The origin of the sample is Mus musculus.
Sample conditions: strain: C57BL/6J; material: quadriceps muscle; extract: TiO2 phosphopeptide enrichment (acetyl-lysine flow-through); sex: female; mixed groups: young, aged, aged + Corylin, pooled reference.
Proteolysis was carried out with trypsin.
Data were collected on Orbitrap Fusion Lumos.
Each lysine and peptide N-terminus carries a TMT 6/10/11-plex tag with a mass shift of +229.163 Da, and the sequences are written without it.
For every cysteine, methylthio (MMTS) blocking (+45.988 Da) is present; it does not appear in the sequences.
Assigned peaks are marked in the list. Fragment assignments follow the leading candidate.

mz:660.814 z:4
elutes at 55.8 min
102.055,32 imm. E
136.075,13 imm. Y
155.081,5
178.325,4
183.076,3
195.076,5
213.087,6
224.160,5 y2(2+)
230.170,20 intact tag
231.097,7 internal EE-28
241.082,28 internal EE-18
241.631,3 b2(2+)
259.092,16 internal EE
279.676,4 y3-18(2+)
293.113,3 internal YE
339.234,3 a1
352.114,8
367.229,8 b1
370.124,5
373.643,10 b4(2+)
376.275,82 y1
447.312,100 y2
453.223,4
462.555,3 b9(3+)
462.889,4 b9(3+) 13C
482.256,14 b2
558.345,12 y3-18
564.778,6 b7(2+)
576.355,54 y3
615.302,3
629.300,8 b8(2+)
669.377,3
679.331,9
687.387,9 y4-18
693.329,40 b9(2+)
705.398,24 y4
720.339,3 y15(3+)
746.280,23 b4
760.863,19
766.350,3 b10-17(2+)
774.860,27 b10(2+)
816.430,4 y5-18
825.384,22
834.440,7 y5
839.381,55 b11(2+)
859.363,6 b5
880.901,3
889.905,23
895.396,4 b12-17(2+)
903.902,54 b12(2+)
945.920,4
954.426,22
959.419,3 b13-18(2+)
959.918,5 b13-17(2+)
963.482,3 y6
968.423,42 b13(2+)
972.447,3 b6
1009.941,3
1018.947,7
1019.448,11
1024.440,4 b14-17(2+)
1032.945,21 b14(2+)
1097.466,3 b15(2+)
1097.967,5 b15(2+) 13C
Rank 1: HDCDLLREQYEEEQ[Deamidated]EAK (near certain)
Modifications: deamidation on Q14; Elemental formula: C105[13C]8H176N26[15N]2O40S2; Calculated mass: 2639.2249 Da; Bond coverage: 15 of 16